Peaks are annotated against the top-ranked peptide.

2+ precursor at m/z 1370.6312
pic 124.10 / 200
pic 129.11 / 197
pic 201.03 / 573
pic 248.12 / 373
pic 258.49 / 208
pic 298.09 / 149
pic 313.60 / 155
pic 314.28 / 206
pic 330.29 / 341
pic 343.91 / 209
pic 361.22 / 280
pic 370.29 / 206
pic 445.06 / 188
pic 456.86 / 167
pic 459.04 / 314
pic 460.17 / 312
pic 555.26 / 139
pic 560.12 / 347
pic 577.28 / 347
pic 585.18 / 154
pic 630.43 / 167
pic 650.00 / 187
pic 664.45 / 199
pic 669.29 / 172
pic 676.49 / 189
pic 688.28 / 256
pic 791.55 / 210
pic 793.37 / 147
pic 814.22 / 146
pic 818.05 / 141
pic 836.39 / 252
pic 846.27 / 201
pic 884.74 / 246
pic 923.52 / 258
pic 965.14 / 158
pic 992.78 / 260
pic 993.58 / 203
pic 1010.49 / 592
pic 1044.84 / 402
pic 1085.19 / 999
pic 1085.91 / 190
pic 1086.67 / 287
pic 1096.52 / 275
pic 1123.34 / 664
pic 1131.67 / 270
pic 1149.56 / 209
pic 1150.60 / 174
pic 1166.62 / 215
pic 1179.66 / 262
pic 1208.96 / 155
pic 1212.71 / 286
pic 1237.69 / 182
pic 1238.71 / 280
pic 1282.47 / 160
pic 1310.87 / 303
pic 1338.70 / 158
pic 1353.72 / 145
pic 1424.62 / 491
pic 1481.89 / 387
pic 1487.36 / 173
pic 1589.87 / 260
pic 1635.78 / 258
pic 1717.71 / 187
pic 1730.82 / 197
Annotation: 129.11 = y_1-H2O | 248.12 = y_2 | 314.28 = b_3 | 361.22 = y_3 | 577.28 = y_5 | 669.29 = b_6 | 688.28 = y_6-NH3 | 836.39 = y_7 | 923.52 = y_8 | 1010.49 = y_9 | 1085.19 = y_20 2+ | 1123.34 = y_10 | 1131.67 = b_10 | 1149.56 = y_21 2+ | 1424.62 = y_13 | 1481.89 = y_14 | 1730.82 = b_16
Peptide matches: {"IAEEEPMDTDQGSTLLSSMQSEITK": 0.99}
Mods: none
Calculated mass: 2739.2467 Da
Cleavages seen: 14 of 24
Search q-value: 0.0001
Source protein: Ubiquitin carboxyl-terminal hydrolase (XELAEV_18023581mg, A0A974HP78)
Protein positions: 242-266
Taxon: Xenopus laevis

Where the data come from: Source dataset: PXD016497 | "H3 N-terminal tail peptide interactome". Species: Xenopus laevis. Conditions of this sample: material: egg extract; extract: biotinylated H3.3 N-terminal tail peptide pull-down, streptavidin beads. The enzyme used for digestion was trypsin. Fragment spectra were generated by HCD and measured on Orbitrap Fusion. Fragment masses are of low resolution, good to about 0.5 m/z.